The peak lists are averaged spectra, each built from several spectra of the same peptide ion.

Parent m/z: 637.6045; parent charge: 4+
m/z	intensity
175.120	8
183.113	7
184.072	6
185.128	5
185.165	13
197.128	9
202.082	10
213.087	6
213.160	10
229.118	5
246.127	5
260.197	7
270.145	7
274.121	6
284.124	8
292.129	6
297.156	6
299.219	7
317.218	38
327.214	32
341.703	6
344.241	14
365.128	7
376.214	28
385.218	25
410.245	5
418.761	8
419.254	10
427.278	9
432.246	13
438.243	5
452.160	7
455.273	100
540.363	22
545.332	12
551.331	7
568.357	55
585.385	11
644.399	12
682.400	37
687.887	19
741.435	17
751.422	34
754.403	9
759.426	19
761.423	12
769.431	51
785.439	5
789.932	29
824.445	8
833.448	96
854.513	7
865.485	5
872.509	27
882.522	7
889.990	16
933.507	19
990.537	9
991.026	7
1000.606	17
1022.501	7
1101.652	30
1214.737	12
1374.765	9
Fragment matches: y2 260.20; y3 317.22; y4 432.25; y5 545.33; y6 644.40; y7 759.43; y8 872.51; y9 1000.61; y10 1101.65; y10^2 551.33; y11 1214.74; y12 1374.77; y12^2 687.89; y13^2 761.42; y14^2 789.93; y15^2 833.45; y16^2 889.99; y17^2 933.51; y18^2 990.54; b3 327.21; b4 455.27; b5 568.36; b6 682.40; b6^2 341.70; b7 769.43; b7^2 385.22; b8 882.52; y15-H2O^2 824.45; b4-NH3 438.24; b7-H2O 751.42; b7-H2O^2 376.21; b8-NH3 865.49; a3 299.22; a4 427.28; a5 540.36; a7 741.44; a8 854.51; NS-H2O internal 184.07; VL-CO internal 185.17; NS internal 202.08; VL internal 213.16; LD internal 229.12; C(cam)L-CO internal 246.13; C(cam)L internal 274.12; SGF internal 292.13; GFC(cam) internal 365.13; SGFC(cam) internal 452.16; y18^2+i 991.03
Proposed peptide: RAVQLNSLSGFC(cam)LTKLDVLDGLK
How sure: 99%
Not ruled out: none
Taxon: Escherichia coli | Order taken from the database: R1-V3, L22-K23

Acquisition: The specimen is from Escherichia coli. Tandem mass spectra were obtained by HCD.